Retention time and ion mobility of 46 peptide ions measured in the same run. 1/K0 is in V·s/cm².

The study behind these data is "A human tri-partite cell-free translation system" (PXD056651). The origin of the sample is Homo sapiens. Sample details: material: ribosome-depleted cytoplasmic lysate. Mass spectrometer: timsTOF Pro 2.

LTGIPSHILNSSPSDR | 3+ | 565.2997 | 57.4 min | 0.821
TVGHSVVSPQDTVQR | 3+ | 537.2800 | 27.3 min | 0.780
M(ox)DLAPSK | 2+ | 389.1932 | 14.4 min | 0.745
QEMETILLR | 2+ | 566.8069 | 64.8 min | 0.882
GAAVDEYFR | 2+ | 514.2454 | 47.8 min | 0.839
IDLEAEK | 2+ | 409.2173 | 28.4 min | 0.736
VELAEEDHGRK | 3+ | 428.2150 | 10.9 min | 0.708
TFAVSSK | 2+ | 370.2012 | 19.3 min | 0.710
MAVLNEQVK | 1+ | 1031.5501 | 40.8 min | 1.285
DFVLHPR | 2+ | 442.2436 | 38.3 min | 0.781
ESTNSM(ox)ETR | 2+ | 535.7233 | 6.5 min | 0.823
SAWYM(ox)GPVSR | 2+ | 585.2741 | 47.3 min | 0.862
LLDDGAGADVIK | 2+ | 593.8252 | 45.9 min | 0.896
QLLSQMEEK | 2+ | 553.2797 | 39.2 min | 0.897
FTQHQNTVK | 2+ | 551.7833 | 9.0 min | 0.856
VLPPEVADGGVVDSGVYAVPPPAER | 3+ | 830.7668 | 84.4 min | 1.063
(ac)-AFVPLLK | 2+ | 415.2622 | 69.6 min | 0.770
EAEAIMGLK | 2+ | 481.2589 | 48.8 min | 0.811
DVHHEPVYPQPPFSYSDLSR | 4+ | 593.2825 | 69.8 min | 0.866
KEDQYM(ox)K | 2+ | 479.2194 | 4.8 min | 0.781
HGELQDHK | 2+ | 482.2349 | 4.5 min | 0.788
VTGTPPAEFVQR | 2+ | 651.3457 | 46.8 min | 0.957
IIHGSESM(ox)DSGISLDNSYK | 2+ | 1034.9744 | 43.2 min | 1.145
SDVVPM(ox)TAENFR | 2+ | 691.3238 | 47.4 min | 0.961
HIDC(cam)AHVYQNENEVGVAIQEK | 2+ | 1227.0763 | 46.6 min | 1.255
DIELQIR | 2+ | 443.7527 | 58.9 min | 0.796
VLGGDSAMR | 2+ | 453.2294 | 22.4 min | 0.783
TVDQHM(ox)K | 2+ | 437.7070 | 0.5 min | 0.772
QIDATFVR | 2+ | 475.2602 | 45.2 min | 0.822
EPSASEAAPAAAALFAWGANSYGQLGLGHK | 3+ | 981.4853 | 104.0 min | 1.241
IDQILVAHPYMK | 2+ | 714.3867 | 57.8 min | 1.040
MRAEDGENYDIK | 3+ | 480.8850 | 23.7 min | 0.780
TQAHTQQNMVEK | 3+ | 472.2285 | 9.7 min | 0.731
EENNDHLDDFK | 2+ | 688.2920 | 25.5 min | 0.950
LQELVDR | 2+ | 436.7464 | 29.8 min | 0.774
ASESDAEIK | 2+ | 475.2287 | 12.4 min | 0.806
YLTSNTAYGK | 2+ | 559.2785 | 25.3 min | 0.876
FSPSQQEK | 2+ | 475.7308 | 12.3 min | 0.796
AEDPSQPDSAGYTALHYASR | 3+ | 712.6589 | 49.1 min | 0.948
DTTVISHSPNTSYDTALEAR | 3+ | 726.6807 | 52.8 min | 0.898
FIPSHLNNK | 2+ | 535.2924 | 23.8 min | 0.870
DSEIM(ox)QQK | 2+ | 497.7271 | 9.9 min | 0.803
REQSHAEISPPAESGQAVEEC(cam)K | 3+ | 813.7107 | 28.7 min | 0.927
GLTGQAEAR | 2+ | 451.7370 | 13.4 min | 0.786
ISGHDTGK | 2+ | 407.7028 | 2.2 min | 0.738
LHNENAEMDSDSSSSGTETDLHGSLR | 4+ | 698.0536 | 32.5 min | 0.917